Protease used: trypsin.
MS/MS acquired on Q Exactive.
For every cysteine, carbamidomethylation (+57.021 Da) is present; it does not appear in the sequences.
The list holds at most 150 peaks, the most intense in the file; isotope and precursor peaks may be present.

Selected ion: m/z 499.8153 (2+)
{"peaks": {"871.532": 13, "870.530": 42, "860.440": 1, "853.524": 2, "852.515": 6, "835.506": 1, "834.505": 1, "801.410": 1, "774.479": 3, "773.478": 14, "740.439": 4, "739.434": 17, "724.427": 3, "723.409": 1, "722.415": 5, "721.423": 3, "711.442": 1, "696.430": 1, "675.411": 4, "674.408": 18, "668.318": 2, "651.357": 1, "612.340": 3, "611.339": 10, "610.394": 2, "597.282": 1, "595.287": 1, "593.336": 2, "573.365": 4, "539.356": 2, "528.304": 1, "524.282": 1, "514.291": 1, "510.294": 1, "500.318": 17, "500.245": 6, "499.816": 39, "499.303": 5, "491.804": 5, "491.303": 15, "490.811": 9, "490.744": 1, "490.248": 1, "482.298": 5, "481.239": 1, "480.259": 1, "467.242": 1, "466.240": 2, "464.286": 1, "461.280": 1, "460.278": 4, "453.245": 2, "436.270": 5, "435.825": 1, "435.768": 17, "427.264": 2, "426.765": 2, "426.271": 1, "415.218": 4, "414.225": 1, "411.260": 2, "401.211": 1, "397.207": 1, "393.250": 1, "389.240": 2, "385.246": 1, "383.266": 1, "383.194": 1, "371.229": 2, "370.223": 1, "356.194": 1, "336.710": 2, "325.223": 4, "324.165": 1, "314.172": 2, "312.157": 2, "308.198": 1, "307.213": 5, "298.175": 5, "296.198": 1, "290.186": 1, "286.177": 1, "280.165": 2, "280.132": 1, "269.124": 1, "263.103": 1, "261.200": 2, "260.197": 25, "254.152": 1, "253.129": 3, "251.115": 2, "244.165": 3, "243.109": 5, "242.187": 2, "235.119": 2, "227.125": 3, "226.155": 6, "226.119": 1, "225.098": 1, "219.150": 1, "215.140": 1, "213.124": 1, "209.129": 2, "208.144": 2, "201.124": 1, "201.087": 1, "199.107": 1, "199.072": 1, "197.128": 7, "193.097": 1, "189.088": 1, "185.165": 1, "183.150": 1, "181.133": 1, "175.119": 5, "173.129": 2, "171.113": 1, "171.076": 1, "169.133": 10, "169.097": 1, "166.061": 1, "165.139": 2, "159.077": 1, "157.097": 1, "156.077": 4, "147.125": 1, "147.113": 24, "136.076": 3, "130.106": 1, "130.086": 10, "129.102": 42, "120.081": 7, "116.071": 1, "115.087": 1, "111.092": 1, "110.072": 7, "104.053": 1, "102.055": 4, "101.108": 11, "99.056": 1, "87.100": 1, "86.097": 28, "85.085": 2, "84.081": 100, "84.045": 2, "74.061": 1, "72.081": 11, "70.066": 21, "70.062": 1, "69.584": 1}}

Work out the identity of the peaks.
147.113 is y(1); 260.197 is y(2); 389.240 is y(3); 460.278 is y(4); 573.365 is y(5); 674.408 is y(6); 773.478 is y(7); 870.530 is y(8); 435.768 is y(8)^2+; 226.155 is b(2); 325.223 is b(3); 426.271 is b(4); 539.356 is b(5); 610.394 is b(6); 739.434 is b(7); 370.223 is b(7)^2+; 852.515 is b(8); 426.765 is b(8)^2+; 129.102 is y(1)-H2O; 130.086 is y(1)-NH3; 242.187 is y(2)-H2O; 371.229 is y(3)-H2O; 208.144 is b(2)-H2O; 209.129 is b(2)-NH3; 307.213 is b(3)-H2O; 308.198 is b(3)-NH3; 721.423 is b(7)-H2O; 722.415 is b(7)-NH3; 834.505 is b(8)-H2O; 101.108 is a(1); 711.442 is a(7); 490.811 is prec-H2O^2+; 491.303 is prec-NH3^2+; 499.816 is prec^2+; 169.133 is int(PV-CO); 173.129 is int(VT-CO); 197.128 is int(PV); 201.087 is int(AE); 201.124 is int(VT); 215.140 is int(TL); 280.165 is int(PVT-H2O); 286.177 is int(TLA); 298.175 is int(PVT); 314.172 is int(LAE); 385.246 is int(VTLA); 411.260 is int(PVTL); 415.218 is int(TLAE); 482.298 is int(PVTLA); 611.339 is int(PVTLAE); 70.066 is imm. P; 72.081 is imm. V; 74.061 is imm. T; 84.045 is imm. E-H2O; 84.081 is imm. K-NH3; 86.097 is imm. L/I; 102.055 is imm. E; 85.085 is imm. K-NH3 M+1; 87.100 is imm. L/I M+1; 130.106 is y(1)-H2O M+1; 261.200 is y(2) M+1; 427.264 is b(8)^2+ M+1; 436.270 is y(8)^2+ M+1; 461.280 is y(4) M+1; 491.804 is prec-NH3^2+ M+1; 500.318 is prec^2+ M+1; 612.340 is int(PVTLAE) M+1; 675.411 is y(6) M+1; 740.439 is b(7) M+1; 774.479 is y(7) M+1; 835.506 is b(8)-H2O M+1; 853.524 is b(8) M+1; 871.532 is y(8) M+1

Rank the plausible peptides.
KPVTLAEIK
Posterior probability: 99%
Runners-up: none close

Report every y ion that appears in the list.
y1, y2, y3, y4, y5, y6, y7 and y8.

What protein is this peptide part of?
EVE domain-containing protein (F7D13_05220, A0ABX6EHQ2, Methylocystis rosea), residues 94 to 102 (not unique: other genes encoding it, 1).